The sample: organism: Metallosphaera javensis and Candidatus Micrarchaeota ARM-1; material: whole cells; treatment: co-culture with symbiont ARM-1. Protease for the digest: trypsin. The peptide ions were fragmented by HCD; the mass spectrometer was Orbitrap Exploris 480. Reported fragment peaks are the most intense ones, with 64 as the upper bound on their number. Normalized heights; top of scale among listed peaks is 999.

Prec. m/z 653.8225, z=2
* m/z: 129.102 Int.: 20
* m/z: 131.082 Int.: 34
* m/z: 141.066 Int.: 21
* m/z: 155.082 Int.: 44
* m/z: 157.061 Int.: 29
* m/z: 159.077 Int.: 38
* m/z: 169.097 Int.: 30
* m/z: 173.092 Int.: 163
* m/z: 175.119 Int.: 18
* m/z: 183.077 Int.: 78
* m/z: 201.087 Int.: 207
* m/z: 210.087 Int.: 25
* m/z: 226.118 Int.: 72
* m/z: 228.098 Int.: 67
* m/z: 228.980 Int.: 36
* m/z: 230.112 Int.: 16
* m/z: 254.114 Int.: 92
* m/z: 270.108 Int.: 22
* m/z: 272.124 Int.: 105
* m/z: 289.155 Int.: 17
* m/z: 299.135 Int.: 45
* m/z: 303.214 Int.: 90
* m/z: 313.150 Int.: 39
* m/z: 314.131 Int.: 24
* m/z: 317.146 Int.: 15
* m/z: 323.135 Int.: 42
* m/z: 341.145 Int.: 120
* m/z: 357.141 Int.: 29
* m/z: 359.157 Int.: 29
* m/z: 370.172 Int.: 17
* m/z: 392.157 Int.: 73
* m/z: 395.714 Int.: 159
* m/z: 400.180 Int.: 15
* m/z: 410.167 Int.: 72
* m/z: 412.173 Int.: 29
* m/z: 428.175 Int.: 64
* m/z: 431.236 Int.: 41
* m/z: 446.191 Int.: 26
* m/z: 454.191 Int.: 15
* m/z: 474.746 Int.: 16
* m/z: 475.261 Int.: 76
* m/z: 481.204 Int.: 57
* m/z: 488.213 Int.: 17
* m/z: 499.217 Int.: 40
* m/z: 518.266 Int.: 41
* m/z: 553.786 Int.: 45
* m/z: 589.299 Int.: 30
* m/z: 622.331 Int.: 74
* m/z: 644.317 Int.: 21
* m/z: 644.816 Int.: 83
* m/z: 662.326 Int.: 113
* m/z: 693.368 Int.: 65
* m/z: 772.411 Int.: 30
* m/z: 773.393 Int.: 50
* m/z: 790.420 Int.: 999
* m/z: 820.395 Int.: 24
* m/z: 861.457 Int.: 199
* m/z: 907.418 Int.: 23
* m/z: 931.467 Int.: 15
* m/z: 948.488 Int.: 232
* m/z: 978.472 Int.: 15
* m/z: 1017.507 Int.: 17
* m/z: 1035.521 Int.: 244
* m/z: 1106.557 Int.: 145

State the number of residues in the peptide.
13 amino acid residues.

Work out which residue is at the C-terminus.
K, lysine.

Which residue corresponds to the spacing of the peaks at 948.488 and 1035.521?
The gap amounts to 87.033; the matching residue is serine (S) at residue mass 87.032.

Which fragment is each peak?
y2 +RK	303.214
y4 +GD	475.261
y5 +F	622.331
y6 +A	693.368
y7 +P	790.420
y7^2+	395.714
y8 +A	861.457
y8^2+	431.236
y9 +S	948.488
y9^2+	474.746
y10 +S	1035.521
y10^2+	518.266
y11 +A	1106.557
y11^2+	553.786
y12^2+ +A	589.299
b2 +EA	201.087
b3 +A	272.124
b4 +S	359.157
b5 +S	446.191
y1-18	129.102
y7-18	772.411
y7-17	773.393
y9-17	931.467
y10-18	1017.507
b2-18	183.077
b3-18	254.114
b4-18	341.145
b5-18	428.175
b6-18	499.217
a2	173.092
p-18^2+	644.816
AS-28 internal	131.082
AS-18 internal	141.066
AS internal	159.077
AP internal	169.097
AAS internal	230.112
AASS internal	317.146
PAFGD internal	488.213
PAFGDR internal	644.317

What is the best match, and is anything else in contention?
EAASSAPAFGDRK
How sure: 0.99

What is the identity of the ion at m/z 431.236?
m/z 431.236 = y8^2+; the last 8 residues (APAFGDRK), charge 2+.

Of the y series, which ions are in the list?
y2, y4, y5, y6, y7, y8, y9, y10, y11 and y12.

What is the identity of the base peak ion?
The peak at m/z 790.420 is the ion y7, which here means the last 7 residues (PAFGDRK), charge 1+.